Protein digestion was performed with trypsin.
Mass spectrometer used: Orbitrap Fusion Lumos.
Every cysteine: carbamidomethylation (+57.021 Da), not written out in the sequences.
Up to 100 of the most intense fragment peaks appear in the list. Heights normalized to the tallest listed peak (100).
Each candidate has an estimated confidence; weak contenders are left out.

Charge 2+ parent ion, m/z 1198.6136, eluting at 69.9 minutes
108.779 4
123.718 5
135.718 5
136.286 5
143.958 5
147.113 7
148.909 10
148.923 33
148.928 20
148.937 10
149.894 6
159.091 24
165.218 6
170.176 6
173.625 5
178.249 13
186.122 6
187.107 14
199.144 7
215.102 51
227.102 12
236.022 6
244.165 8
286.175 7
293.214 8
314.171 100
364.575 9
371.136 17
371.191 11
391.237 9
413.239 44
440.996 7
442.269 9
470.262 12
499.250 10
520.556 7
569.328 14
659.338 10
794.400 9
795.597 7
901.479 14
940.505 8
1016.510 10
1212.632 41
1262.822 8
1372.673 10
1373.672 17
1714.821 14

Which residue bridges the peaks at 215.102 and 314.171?
The gap equals 99.069 and corresponds to valine (V), which has a residue mass of 99.068.

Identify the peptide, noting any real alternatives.
DVVVVGINDLCPVDYLAYMLK - 0.99

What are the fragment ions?
y1 (147.11), a2 (187.11), int(VV) (199.14), b2 (215.10), a3 (286.18), b3 (314.17), y3 (391.24), b4 (413.24), b6 (569.33), int(PVDYLA) (659.34), y7 (901.48), y8 (1016.51), y10 (1212.63), y11 (1372.67), y14 (1714.82)